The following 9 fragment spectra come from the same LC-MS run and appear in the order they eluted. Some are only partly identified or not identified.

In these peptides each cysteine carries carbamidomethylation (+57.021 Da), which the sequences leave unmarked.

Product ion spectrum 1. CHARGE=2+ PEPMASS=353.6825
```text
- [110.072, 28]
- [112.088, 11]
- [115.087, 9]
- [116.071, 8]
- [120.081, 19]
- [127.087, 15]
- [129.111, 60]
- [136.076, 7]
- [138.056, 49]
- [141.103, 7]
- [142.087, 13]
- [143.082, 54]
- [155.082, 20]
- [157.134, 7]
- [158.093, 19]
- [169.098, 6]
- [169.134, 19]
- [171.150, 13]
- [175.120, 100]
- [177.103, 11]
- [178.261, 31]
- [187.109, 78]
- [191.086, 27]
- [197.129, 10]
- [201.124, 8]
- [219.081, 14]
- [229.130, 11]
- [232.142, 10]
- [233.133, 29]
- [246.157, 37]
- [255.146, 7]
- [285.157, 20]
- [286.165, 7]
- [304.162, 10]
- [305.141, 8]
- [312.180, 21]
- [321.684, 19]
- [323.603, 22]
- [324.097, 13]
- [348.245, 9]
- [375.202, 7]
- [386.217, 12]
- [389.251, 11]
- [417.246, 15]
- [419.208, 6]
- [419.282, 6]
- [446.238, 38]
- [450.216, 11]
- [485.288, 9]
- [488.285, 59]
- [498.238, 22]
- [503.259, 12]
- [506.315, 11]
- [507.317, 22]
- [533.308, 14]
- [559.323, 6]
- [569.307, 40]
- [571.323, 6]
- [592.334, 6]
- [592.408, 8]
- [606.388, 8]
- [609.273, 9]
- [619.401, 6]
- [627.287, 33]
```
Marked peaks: -
Rank 1: no reliable match
Measured neutral mass: 705.350 Da

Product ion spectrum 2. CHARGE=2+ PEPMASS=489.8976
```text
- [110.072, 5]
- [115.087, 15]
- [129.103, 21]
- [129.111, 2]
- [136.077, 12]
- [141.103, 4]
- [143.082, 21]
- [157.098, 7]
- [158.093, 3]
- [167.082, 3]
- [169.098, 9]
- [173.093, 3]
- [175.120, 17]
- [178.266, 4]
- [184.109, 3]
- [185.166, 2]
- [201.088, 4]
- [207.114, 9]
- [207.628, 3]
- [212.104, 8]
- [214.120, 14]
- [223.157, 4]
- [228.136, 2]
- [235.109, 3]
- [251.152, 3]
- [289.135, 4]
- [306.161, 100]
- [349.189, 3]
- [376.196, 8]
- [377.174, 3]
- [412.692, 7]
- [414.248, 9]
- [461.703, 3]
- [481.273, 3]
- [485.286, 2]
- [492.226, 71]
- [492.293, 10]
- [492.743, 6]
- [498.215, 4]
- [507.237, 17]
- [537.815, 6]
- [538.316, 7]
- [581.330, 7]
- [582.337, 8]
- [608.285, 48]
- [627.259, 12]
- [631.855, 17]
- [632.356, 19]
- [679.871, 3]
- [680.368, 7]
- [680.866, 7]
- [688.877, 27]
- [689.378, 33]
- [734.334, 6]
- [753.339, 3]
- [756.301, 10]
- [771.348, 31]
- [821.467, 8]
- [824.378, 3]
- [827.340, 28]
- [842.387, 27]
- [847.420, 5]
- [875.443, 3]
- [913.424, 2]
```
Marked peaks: -
Rank 1: no peptide assigned
Measured neutral mass: 977.781 Da

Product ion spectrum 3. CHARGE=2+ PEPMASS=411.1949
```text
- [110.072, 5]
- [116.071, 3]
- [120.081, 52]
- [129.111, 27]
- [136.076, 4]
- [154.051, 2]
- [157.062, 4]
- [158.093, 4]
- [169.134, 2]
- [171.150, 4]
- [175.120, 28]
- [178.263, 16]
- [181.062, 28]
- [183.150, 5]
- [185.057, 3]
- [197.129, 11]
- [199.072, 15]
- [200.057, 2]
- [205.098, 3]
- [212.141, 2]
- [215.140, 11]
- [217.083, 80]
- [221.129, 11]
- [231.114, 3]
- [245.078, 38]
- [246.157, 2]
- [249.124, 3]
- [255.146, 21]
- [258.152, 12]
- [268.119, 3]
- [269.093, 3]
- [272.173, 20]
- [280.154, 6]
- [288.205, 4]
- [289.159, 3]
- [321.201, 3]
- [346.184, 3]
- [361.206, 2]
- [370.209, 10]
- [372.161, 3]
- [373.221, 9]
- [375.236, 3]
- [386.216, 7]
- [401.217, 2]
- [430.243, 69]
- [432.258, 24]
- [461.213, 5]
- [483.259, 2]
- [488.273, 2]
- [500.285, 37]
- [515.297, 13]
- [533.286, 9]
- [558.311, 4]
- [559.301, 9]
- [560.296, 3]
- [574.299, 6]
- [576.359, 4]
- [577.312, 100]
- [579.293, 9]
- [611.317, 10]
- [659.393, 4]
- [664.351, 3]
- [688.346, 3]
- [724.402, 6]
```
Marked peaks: 120.081: imm(F); 158.093: y1-NH3; 175.120: y1; 205.098: internal-FG; 217.083: a2; 245.078: b2; 255.146: y2-NH3; 272.173: y2; 280.154: y5-H2O 2+; 289.159: y5 2+; 373.221: y3; 430.243: y4; 559.301: y5-H2O; 577.312: y5; 688.346: y6-H2O
Rank 1: DEFGTPR
Confidence: 0.90
Precursor error: +4.5 ppm
Measured neutral mass: 820.375 Da
Stretches of unproven order: D1-E2

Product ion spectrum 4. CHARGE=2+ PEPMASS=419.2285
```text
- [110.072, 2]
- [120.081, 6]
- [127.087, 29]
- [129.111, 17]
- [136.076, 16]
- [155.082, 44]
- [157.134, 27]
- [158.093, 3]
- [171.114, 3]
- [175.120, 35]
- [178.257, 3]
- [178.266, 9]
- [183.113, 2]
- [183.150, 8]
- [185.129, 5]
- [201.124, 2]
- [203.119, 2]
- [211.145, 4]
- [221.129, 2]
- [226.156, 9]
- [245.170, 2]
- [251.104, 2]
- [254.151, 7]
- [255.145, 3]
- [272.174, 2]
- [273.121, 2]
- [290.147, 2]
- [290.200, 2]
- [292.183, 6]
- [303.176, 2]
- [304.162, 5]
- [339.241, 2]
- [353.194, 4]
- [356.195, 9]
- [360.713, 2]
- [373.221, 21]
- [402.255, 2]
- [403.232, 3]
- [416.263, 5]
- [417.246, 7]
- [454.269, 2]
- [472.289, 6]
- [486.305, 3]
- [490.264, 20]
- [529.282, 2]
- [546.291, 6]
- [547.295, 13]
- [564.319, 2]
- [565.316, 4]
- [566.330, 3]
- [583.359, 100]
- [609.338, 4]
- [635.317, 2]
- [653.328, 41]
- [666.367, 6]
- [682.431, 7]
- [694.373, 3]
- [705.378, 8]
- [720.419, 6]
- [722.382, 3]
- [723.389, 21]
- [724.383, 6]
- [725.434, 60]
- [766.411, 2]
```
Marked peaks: 136.076: imm(Y); 157.134: a2; 158.093: y1-NH3; 175.120: y1; 185.129: b2; 273.121: y2-NH3; 290.147: y2; 403.232: y3; 490.264: y4; 635.317: y5-H2O; 653.328: y5; 766.411: y6
Rank 1: ALYSLDR
Confidence: 0.95
Precursor error: +3.9 ppm
Measured neutral mass: 836.442 Da
Stretches of unproven order: none

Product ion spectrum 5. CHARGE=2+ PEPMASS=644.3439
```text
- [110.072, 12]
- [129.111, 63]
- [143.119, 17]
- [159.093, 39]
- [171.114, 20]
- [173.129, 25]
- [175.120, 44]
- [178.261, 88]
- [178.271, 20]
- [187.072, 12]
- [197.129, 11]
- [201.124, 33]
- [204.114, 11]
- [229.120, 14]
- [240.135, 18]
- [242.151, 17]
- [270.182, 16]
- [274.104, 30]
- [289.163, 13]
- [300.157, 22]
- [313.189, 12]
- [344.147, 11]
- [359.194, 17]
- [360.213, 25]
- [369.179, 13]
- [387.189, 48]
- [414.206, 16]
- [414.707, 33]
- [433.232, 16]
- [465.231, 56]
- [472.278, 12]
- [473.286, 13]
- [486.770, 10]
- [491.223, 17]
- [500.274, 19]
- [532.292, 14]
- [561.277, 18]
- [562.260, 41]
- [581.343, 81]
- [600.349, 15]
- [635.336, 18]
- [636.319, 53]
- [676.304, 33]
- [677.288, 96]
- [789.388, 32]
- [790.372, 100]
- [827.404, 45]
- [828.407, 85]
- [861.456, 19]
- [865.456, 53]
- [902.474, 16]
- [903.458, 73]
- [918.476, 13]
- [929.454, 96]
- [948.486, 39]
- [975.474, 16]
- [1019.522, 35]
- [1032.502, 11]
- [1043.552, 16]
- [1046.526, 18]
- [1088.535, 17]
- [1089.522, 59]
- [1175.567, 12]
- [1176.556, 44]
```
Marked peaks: -
Rank 1: unassigned
Measured neutral mass: 1286.673 Da

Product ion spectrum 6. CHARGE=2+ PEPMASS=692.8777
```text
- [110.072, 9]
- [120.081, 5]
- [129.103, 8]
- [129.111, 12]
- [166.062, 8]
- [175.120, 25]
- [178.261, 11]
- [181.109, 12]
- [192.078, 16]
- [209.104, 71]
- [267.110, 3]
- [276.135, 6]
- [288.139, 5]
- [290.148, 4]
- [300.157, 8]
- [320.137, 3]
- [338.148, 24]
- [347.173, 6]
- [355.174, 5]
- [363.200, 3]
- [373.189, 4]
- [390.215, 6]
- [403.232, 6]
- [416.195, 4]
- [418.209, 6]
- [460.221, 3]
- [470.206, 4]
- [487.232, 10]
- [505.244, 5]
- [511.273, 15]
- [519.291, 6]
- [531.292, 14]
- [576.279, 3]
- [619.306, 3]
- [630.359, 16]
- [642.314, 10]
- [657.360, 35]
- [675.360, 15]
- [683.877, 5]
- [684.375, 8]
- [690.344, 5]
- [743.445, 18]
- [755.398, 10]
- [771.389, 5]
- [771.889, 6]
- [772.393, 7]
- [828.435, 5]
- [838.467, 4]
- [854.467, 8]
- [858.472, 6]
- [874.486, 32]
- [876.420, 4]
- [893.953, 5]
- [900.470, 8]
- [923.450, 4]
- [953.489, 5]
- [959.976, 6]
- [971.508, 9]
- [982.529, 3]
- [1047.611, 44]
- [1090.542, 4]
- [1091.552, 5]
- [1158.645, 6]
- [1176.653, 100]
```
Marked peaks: -
Rank 1: none found
Measured neutral mass: 1383.741 Da

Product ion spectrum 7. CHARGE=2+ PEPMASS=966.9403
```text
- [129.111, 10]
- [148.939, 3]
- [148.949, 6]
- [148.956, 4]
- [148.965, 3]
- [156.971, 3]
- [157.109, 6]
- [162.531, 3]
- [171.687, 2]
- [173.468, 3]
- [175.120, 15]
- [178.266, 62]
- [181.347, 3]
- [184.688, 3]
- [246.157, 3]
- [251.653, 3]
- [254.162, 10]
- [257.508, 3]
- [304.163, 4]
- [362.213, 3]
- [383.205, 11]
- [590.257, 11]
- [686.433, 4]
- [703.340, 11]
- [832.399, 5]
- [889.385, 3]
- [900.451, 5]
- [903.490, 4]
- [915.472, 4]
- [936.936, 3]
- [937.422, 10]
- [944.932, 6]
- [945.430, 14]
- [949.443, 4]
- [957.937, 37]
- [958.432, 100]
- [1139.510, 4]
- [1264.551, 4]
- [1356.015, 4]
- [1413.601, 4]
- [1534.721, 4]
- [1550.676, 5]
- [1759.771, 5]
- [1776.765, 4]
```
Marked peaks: 157.109: y1-H2O; 175.120: y1; 254.162: b2; 383.205: b3; 832.399: b7; 957.937: prec-H2O 2+; 958.432: prec-NH3 2+; 1139.510: b10; 1264.551: y10; 1413.601: b12; 1550.676: y13; 1776.765: y15
Rank 1: RPENTAYSGYCNMLTR
Confidence: 0.90
Precursor error: +2.2 ppm
Measured neutral mass: 1931.866 Da
Stretches of unproven order: N4-A6, S8-Y10, C11-N12, M13-T15

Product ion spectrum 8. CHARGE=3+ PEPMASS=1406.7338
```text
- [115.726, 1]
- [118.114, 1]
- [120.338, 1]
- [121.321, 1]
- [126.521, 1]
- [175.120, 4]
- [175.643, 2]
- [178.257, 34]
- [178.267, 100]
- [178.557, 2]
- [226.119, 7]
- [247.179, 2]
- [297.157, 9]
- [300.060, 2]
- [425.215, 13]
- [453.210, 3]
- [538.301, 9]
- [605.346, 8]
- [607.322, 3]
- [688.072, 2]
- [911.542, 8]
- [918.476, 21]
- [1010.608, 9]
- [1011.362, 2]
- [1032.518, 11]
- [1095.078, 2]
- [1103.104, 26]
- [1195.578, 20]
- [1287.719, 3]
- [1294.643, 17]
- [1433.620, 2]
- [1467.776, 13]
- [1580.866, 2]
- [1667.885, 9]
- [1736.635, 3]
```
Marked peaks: -
Rank 1: not identified
Measured neutral mass: 4217.180 Da

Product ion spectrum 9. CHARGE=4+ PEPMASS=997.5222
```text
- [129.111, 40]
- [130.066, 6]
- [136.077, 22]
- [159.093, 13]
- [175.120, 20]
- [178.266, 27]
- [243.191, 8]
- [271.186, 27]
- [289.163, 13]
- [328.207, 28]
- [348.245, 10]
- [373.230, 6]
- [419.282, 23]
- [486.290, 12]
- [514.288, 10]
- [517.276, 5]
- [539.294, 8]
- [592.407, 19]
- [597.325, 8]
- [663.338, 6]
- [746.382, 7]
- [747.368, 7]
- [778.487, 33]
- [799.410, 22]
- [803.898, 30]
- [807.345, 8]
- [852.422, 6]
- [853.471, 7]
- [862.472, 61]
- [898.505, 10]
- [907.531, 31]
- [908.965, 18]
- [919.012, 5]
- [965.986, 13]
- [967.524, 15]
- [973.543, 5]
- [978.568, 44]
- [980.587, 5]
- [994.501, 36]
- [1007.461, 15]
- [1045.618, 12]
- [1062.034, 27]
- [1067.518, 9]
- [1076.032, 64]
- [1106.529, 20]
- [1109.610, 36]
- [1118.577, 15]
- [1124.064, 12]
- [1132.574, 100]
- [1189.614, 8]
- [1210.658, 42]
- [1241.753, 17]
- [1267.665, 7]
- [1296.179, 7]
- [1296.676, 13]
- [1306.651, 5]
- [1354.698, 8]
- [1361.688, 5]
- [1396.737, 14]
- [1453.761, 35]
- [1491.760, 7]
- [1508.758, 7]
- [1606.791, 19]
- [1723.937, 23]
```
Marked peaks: -
Rank 1: unidentified
Measured neutral mass: 3986.060 Da

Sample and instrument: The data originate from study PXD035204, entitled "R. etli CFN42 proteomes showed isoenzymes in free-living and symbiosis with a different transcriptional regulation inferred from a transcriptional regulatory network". Biological source: Rhizobium etli CFN 42. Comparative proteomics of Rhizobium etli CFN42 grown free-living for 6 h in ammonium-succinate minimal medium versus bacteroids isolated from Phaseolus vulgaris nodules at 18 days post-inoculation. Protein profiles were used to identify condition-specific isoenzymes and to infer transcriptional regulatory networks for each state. Experimental condition: strain: CFN42; material: bacteroids from root nodules; setting: symbiosis with Phaseolus vulgaris; time: 18 days post-inoculation. Digestion enzyme: trypsin. Which instrument and fragmentation? LTQ and HCD.